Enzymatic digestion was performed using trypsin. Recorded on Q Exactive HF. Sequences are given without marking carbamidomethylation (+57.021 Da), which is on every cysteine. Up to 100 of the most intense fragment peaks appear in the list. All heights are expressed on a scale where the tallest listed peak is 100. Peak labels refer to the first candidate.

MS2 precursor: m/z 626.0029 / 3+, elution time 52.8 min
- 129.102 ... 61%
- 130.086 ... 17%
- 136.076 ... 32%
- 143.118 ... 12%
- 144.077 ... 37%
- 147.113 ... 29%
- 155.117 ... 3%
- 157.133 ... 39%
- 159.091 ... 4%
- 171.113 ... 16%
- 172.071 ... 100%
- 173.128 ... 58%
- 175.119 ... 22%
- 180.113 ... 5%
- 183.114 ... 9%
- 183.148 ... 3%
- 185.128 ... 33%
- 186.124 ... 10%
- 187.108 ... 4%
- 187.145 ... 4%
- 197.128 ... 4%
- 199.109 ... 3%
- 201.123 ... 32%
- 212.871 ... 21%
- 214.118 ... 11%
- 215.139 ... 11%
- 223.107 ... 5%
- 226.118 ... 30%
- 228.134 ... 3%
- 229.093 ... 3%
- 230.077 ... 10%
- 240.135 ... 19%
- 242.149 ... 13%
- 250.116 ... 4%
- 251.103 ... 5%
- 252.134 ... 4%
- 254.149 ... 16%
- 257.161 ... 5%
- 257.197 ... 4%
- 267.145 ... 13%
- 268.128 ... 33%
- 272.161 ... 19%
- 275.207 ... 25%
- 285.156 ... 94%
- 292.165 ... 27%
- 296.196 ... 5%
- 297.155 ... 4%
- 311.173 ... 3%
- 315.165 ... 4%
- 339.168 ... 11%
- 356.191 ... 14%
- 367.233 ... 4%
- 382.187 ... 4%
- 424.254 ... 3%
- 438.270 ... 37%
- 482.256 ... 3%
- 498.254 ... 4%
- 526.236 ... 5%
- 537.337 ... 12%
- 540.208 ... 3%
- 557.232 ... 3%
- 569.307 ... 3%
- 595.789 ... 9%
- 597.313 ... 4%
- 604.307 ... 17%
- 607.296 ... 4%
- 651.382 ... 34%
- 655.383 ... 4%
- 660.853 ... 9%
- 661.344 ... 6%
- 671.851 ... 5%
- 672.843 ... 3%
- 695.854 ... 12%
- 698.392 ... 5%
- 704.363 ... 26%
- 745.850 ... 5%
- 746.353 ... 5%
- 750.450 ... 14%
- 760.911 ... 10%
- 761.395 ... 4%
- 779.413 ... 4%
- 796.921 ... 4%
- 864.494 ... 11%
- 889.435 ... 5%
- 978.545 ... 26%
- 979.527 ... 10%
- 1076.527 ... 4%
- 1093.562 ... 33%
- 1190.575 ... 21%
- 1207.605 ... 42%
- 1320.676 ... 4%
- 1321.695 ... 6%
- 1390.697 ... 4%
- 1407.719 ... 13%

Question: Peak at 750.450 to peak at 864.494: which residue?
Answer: Taking the difference yields 114.044, in agreement with asparagine (N), residue mass 114.043.

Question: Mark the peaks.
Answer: y1 147.113, y2 275.207, y3 438.270, y4 537.337, y5 651.382, y6 750.450, y7 864.494, y8 978.545, y9 1093.562, y10 1207.605, y10++ 604.307, y11++ 660.853, y12 1407.719, y12++ 704.363, y13++ 760.911, b2 172.071, b3 285.156, b4 356.191, y1-H2O 129.102, y1-NH3 130.086, y2-H2O 257.197, y9-NH3 1076.527, y10-NH3 1190.575, y10-NH3++ 595.789, y12-NH3 1390.697, y12-NH3++ 695.854, b3-H2O 267.145, b3-NH3 268.128, b4-NH3 339.168, a2 144.077, a3 257.161, internal GL-CO 143.118, internal LA-CO 157.133, internal GL 171.113, internal LS-CO 173.128, internal LS-H2O 183.114, internal LA 185.128, internal NV-CO 186.124, internal LS 201.123, internal NV 214.118, internal LN 228.134, internal NN 229.093, internal ND 230.077, internal GLA 242.149, internal ALS-H2O 254.149, internal ALS 272.161, internal YK 292.165, internal SLN-H2O 297.155, internal SLN 315.165, immonium Y 136.076

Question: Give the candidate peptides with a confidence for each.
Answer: NGLALSLNDNNVNVYKK (99%)

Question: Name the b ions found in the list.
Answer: b2, b3 and b4.

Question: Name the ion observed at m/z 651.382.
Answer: m/z 651.382 is assigned as y5, that is, the last 5 residues (NVYKK), charge 1+.